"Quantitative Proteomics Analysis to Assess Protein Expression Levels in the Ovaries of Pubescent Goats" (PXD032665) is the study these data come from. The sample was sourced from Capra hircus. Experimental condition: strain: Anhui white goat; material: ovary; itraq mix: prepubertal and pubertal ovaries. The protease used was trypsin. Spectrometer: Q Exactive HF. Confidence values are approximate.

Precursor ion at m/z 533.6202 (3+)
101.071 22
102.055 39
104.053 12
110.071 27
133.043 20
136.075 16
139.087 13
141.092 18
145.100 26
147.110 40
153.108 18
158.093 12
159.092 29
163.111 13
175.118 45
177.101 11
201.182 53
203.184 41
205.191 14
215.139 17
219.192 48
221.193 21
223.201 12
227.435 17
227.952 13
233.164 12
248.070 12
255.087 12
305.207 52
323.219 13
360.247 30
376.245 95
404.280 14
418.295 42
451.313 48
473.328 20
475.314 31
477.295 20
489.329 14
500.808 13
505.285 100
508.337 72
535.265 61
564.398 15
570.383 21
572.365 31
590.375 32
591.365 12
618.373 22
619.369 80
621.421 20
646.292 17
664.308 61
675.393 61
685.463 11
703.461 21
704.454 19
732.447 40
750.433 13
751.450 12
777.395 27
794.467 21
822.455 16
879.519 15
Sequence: (itraq8)-AELGFLESC(cam)LR (confidence 99%)
PTMs: an iTRAQ 8-plex tag on the N-terminus and carbamidomethylation on C9 | Elemental formula: C63[13C]7H115N18[15N]O21S | Precursor error: -3.3 ppm | Measured neutral mass: 1597.839 Da
Annotated peaks: 102.055 imm E; 133.043 imm C(cam); 158.093 y1-NH3+; 175.118 y1+; 376.245 b1+; 477.295 a2+; 505.285 b2+; 535.265 y4+; 590.375 a3+; 618.373 b3+; 646.292 y5-H2O+; 664.308 y5+; 675.393 b4+; 777.395 y6+; 794.467 a5+; 822.455 b5+
Another precursor seems to contribute: (itraq8)-LSNIFVIGK(itraq8) [z=3] - 451.313 y1+; 508.337 y2+; 619.369 b3+; 621.421 y3+; 732.447 b4+; 879.519 b5+